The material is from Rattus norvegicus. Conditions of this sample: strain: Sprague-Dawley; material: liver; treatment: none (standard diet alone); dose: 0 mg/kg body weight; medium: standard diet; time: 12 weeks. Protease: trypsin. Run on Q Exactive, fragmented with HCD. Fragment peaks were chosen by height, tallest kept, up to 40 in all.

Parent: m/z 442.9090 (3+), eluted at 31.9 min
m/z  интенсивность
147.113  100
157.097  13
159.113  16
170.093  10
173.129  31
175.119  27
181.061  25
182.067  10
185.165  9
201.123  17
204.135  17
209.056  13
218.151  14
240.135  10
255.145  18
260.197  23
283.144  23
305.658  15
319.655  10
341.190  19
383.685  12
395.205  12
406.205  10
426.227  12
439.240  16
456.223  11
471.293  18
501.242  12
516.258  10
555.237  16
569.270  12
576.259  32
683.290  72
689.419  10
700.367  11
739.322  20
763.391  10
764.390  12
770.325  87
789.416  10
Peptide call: REQSHAGLTSLK
ID confidence: high, 90%
Mods: none
Intensity explained: 20%
Cleavages seen: 5 of 11
Protein match: 2-oxo-4-hydroxy-4-carboxy-5-ureidoimidazoline decarboxylase (Urad, M0RCU5)
Observed mass: 1325.705 Da
Residues the ladder does not order: R1-S4, A6-G7, L8-S10
Fragment assignments: y1 147.113 | y2 260.197 | y7 689.419 | b4 501.242 | b5(2+) 319.655 | b7(2+) 383.685
Probable second peptide in the scan: LSGAC[Carbamidomethyl]GYR, 2+, precursor 442.21. Ions: y1 175.119 | b2 201.123 | y3 395.205 | y4 555.237 | y6 683.290 | y7 770.325